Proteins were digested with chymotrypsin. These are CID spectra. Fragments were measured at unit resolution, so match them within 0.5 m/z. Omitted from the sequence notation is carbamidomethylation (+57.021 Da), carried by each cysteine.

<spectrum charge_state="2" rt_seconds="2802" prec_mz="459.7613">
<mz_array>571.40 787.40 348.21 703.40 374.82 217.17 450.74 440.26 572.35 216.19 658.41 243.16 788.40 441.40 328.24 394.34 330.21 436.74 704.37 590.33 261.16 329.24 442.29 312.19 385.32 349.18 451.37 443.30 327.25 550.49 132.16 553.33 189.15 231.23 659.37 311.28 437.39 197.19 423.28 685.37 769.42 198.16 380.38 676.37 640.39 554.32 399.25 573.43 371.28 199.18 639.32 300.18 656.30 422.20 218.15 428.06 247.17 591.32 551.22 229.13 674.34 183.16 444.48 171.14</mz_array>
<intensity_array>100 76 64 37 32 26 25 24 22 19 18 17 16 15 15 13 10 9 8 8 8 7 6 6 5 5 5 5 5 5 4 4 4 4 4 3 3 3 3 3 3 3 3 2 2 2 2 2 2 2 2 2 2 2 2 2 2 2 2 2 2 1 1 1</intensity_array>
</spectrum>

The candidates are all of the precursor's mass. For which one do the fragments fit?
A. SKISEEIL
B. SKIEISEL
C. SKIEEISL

Option B: SKIEISEL. Matched ions (b and y): 8 for A, 11 for B and 7 for C.

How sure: 0.99
Assignments: b5 571.40; b7 787.40; y3 348.21; y6 703.40; precursor-H2O²⁺ 450.74; b4-H2O 440.26; b2 216.19; b6 658.41; y2-H2O 243.16; b7 isotope 788.40; b7²⁺ 394.34; y3-H2O 330.21; y6 isotope 704.37; y5 590.33; y2 261.16; b3 329.24; b3-NH3 312.19; y1 132.16; b5-H2O 553.33; b6 isotope 659.37; b3-H2O 311.28; y6-H2O 685.37; b7-H2O 769.42; b6-H2O 640.39; y5 isotope 591.32